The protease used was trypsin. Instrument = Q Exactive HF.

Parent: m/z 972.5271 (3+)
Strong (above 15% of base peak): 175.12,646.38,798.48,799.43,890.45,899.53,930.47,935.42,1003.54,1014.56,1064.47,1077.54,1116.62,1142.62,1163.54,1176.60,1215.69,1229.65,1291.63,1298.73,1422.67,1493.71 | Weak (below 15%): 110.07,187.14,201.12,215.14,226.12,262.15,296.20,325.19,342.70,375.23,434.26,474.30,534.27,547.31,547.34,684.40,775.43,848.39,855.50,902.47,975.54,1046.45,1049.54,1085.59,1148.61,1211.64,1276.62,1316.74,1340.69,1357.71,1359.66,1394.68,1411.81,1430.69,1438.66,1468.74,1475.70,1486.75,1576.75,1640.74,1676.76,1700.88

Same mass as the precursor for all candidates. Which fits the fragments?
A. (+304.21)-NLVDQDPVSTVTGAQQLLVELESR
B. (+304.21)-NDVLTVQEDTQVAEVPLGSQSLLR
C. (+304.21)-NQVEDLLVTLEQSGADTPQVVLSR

(+304.21)-NQVEDLLVTLEQSGADTPQVVLSR, option C. Totals of matched b and y ions: 2 for A, 1 for B and 21 for C.

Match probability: 99%
Peak labels: y1 (175.12), y2 (262.15), y3 (375.23), y4 (474.30), y7 (798.48), y8 (899.53), y9 (1014.56), y10 (1085.59), y11 (1142.62), y12 (1229.65), y13 (1357.71), y14 (1486.75), y16 (1700.88), b2 (547.31), b3 (646.38), b4 (775.43), b5 (890.45), b6 (1003.54), b7 (1116.62), b8 (1215.69), b9 (1316.74), y6-NH3 (684.40), y6-NH3 2+ (342.70), y12-H2O (1211.64), y13-NH3 (1340.69), y14-H2O (1468.74), b9-H2O (1298.73), b10-H2O (1411.81), a6 (975.54), internal TL-CO (187.14), internal VT (201.12), internal TL (215.14), internal PQ (226.12), internal PQV (325.19)
Apparently also in the isolation window: (+304.21)-ELHDMFVDM(+15.99)AMLVESQGEMIDR, 3+, precursor 972.79. Ions: y4 (534.27), b2 (547.34), b4 (799.43), y7 (848.39), b5 (930.47), y8 (935.42), y9 (1064.47), b6 (1077.54), y10 (1163.54), b7 (1176.60), y11 (1276.62), b8 (1291.63), b9 (1438.66), b11 (1640.74)